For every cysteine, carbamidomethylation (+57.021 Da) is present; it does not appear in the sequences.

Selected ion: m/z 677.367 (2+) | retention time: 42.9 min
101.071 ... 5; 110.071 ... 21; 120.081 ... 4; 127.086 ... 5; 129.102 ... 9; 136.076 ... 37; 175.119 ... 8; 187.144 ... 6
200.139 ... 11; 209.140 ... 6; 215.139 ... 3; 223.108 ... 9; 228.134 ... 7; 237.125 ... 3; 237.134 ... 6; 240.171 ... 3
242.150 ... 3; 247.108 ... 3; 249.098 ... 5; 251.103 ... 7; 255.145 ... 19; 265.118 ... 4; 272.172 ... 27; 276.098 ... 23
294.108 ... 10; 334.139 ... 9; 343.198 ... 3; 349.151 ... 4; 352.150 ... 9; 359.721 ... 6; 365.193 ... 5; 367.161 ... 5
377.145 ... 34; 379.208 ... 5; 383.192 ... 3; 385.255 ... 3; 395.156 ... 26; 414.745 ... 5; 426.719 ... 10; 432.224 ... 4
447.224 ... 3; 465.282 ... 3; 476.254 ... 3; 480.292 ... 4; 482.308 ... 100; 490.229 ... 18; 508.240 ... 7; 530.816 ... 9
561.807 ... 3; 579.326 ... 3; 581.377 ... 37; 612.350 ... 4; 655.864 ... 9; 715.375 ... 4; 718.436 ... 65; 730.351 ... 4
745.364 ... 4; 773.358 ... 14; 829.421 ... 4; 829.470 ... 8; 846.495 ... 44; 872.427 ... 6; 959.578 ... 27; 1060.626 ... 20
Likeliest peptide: [+43.0058]-SYTLQHVPIPR (99%)
Mods: carbamylation on the N-terminus; Chemical formula: C61H96N18O17; Explained intensity: 82%; Bond coverage: 10 of 10; Species: Homo sapiens
Peak labels: Imm-Q = 101.071 | Imm-H = 110.071 | Imm-Y = 136.076 | y1 = 175.119 | int TL-CO = 187.144 | int HV-CO = 209.140 | int TL = 215.139 | int YT-CO = 237.125 | int HV = 237.134 | int LQ = 242.150 | int YT-H2O = 247.108 | y2-NH3 = 255.145 | int YT = 265.118 | y2 = 272.172 | b2-H2O = 276.098 | b2 = 294.108 | int TLQ = 343.198 | y6 2+ = 359.721 | int QHV = 365.193 | a3 = 367.161 | b3-H2O = 377.145 | int LQH = 379.208 | y3 = 385.255 | b3 = 395.156 | y4-NH3 = 465.282 | y8 2+ = 480.292 | y4 = 482.308 | b4-H2O = 490.229 | b4 = 508.240 | y9 2+ = 530.816 | y5 = 581.377 | y10 2+ = 612.350 | y6 = 718.436 | a6 = 745.364 | b6 = 773.358 | y7-NH3 = 829.470 | y7 = 846.495 | b7 = 872.427 | y8 = 959.578 | y9 = 1060.626

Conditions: The biological source of the sample is Homo sapiens. Sample conditions: clinical group: histologically normal; time: adult; material: liver; extract: basic reversed-phase peptide fractionation; method: basic reversed-phase fractionation, LTQ Orbitrap Velos; fraction: 22. Fragmentation | HCD.